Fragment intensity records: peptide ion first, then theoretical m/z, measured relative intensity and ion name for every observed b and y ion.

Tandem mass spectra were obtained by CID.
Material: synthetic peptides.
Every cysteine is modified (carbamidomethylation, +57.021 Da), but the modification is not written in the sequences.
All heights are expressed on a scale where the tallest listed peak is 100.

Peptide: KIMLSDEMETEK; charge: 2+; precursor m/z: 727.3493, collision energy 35
-----
mz:242.1863 int:4 b2
mz:276.1554 int:2 y2
mz:373.2268 int:5 b3
mz:377.2031 int:11 y3
mz:486.3109 int:11 b4
mz:506.2457 int:5 y4
mz:573.3429 int:5 b5
mz:606.7598 int:1 y10++
mz:637.2861 int:13 y5
mz:654.2965 int:2 b11++
mz:663.3018 int:2 y11++
mz:688.3698 int:20 b6
mz:766.3287 int:28 y6
mz:817.4124 int:6 b7
mz:881.3557 int:21 y7
mz:948.4529 int:5 b8
mz:968.3877 int:73 y8
mz:1077.4955 int:14 b9
mz:1081.4718 int:48 y9
mz:1178.5432 int:6 b10
mz:1212.5122 int:100 y10
mz:1307.5858 int:13 b11
mz:1325.5963 int:44 y11
-----

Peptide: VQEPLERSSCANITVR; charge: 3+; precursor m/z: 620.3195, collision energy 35
-----
mz:228.1343 int:9 b2
mz:357.1768 int:9 b3
mz:375.2350 int:2 y3
mz:488.3191 int:1 y4
mz:513.7643 int:1 b9++
mz:582.3011 int:3 y10++
mz:593.7797 int:3 b10++
mz:602.3621 int:12 y5
mz:673.3992 int:2 y6
mz:686.3197 int:2 b12++
mz:703.3644 int:2 y12++
mz:742.8618 int:3 b13++
mz:751.8908 int:44 y13++
mz:816.4121 int:100 y14++
mz:833.4298 int:1 y7
mz:842.9198 int:2 b15++
mz:880.4414 int:3 y15++
-----

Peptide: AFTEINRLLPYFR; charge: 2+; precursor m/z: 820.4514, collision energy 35
-----
mz:320.1605 int:2 b3
mz:322.1874 int:4 y2
mz:404.7394 int:2 y6++
mz:449.2031 int:3 b4
mz:473.2613 int:3 b8++
mz:482.7900 int:3 y7++
mz:485.2507 int:4 y3
mz:529.8033 int:1 b9++
mz:539.8115 int:3 y8++
mz:562.2871 int:3 b5
mz:578.3297 int:3 b10++
mz:582.3035 int:83 y4
mz:596.3535 int:28 y9++
mz:659.8613 int:3 b11++
mz:660.8748 int:7 y10++
mz:676.3301 int:7 b6
mz:695.3875 int:28 y5
mz:711.3986 int:6 y11++
mz:733.3956 int:4 b12++
mz:784.9328 int:8 y12++
mz:808.4716 int:34 y6
mz:832.4312 int:14 b7
mz:945.5153 int:17 b8
mz:964.5727 int:5 y7
mz:1058.5994 int:100 b9
mz:1078.6156 int:2 y8
mz:1155.6521 int:1 b10
mz:1318.7155 int:13 b11
mz:1421.7899 int:1 y11
mz:1465.7838 int:32 b12
-----

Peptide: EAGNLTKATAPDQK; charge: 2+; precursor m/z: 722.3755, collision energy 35
-----
mz:258.1085 int:13 b3
mz:275.1714 int:20 y2
mz:390.1983 int:3 y3
mz:487.2511 int:100 y4
mz:558.2882 int:33 y5
mz:585.2935 int:4 b12++
mz:586.2831 int:1 b6
mz:593.8250 int:6 y11++
mz:622.3357 int:17 y12++
mz:649.3228 int:2 b13++
mz:657.8542 int:3 y13++
mz:659.3359 int:28 y6
mz:730.3730 int:25 y7
mz:785.4152 int:9 b8
mz:886.4629 int:13 b9
mz:957.5000 int:45 b10
mz:1169.5797 int:20 b12
mz:1243.6641 int:1 y12
mz:1297.6383 int:4 b13
-----

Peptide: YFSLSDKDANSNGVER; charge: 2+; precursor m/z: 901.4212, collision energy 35
-----
mz:304.1616 int:5 y2
mz:311.1390 int:9 b2
mz:398.1711 int:15 b3
mz:403.2299 int:6 y3
mz:460.2514 int:11 y4
mz:481.2203 int:1 y9++
mz:511.2551 int:2 b4
mz:514.2402 int:1 b9++
mz:545.2678 int:9 y10++
mz:571.2617 int:4 b10++
mz:574.2944 int:13 y5
mz:598.2871 int:3 b5
mz:602.7812 int:4 y11++
mz:614.7776 int:2 b11++
mz:646.2973 int:26 y12++
mz:661.3264 int:33 y6
mz:671.7991 int:1 b12++
mz:700.3099 int:7 b13++
mz:702.8393 int:28 y13++
mz:713.3141 int:13 b6
mz:746.3553 int:95 y14++
mz:749.8441 int:11 b14++
mz:775.3693 int:38 y7
mz:814.3654 int:1 b15++
mz:819.8895 int:31 y15++
mz:841.4091 int:11 b7
mz:846.4064 int:98 y8
mz:956.4360 int:38 b8
mz:961.4333 int:100 y9
mz:1027.4731 int:15 b9
mz:1089.5283 int:80 y10
mz:1141.5160 int:12 b10
mz:1204.5553 int:47 y11
mz:1228.5481 int:3 b11
mz:1291.5873 int:72 y12
mz:1342.5909 int:5 b12
mz:1404.6714 int:9 y13
mz:1491.7034 int:17 y14
mz:1498.6809 int:4 b14
mz:1627.7235 int:12 b15
-----

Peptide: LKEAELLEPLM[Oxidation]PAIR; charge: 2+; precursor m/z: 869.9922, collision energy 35
-----
mz:371.2289 int:2 b3
mz:442.2660 int:3 b4
mz:456.2929 int:16 y4
mz:571.3086 int:8 b5
mz:603.3283 int:4 y5
mz:684.3926 int:17 b6
mz:716.4124 int:1 y6
mz:749.4027 int:22 y13++
mz:797.4767 int:39 b7
mz:813.4651 int:100 y7
mz:926.5193 int:61 b8
mz:942.5077 int:56 y8
mz:1023.5721 int:1 b9
mz:1055.5918 int:37 y9
mz:1136.6561 int:4 b10
mz:1168.6759 int:18 y10
mz:1283.6915 int:14 b11
mz:1297.7184 int:7 y11
mz:1368.7555 int:5 y12
mz:1497.7981 int:7 y13
mz:1564.8655 int:4 b14
-----

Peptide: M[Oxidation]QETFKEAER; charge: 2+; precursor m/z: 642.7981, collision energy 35
-----
mz:276.1013 int:20 b2
mz:304.1616 int:9 y2
mz:375.1987 int:54 y3
mz:390.2060 int:2 y6++
mz:405.1439 int:29 b3
mz:440.7298 int:4 y7++
mz:491.2209 int:2 b8++
mz:504.2412 int:71 y4
mz:505.2511 int:29 y8++
mz:506.1915 int:14 b4
mz:555.7422 int:5 b9++
mz:569.2804 int:14 y9++
mz:632.3362 int:50 y5
mz:653.2599 int:4 b5
mz:779.4046 int:55 y6
mz:781.3549 int:5 b6
mz:880.4523 int:96 y7
mz:910.3975 int:18 b7
mz:981.4346 int:5 b8
mz:1009.4949 int:100 y8
mz:1110.4772 int:21 b9
mz:1137.5535 int:9 y9
-----

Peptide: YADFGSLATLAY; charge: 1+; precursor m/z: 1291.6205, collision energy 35
-----
mz:554.2245 int:1 b5
mz:754.3406 int:7 b7
mz:795.4247 int:2 y8
mz:825.3777 int:15 b8
mz:926.4254 int:15 b9
mz:942.4931 int:2 y9
mz:1039.5095 int:92 b10
mz:1110.5466 int:100 b11
mz:1128.5571 int:2 y11
-----